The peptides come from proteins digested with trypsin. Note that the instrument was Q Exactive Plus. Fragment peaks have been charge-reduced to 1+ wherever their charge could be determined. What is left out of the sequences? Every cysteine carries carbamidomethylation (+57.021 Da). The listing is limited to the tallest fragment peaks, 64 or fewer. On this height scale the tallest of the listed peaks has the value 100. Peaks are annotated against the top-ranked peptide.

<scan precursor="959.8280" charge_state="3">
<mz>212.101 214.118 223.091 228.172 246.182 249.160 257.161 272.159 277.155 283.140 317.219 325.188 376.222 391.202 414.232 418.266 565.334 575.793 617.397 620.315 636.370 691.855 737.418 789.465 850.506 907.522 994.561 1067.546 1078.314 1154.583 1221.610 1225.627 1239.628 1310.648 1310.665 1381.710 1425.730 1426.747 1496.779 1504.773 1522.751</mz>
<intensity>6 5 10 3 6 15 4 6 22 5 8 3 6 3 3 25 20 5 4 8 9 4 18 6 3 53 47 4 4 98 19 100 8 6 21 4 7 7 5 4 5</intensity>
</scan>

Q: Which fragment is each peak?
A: y2 = 246.182, y3 = 317.219, y4 = 418.266, y5 = 565.334, y6 = 636.370, y7 = 737.418, y8 = 850.506, y9 = 907.522, y10 = 994.561, y11 = 1154.583, y12 = 1225.627, y14 = 1425.730, y15 = 1496.779, b2 = 277.155, b3 = 376.222, b5 = 617.397, b9 = 1067.546, b11 = 1239.628, b11^2 = 620.315, b12 = 1310.665, b13 = 1381.710, y2-H2O = 228.172, b10-H2O^2 = 575.793, b11-H2O = 1221.610, b15-NH3 = 1522.751, a2 = 249.160, int(AAA) = 214.118, int(ASL) = 272.159, int(KLGD) = 414.232

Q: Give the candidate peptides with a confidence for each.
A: YLVKLGDYDTAAAASLACSGLTAFTAVK
Conf.: 0.99
Could also be: -

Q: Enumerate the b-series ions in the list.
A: b2, b3, b5, b9, b11, b12 and b13.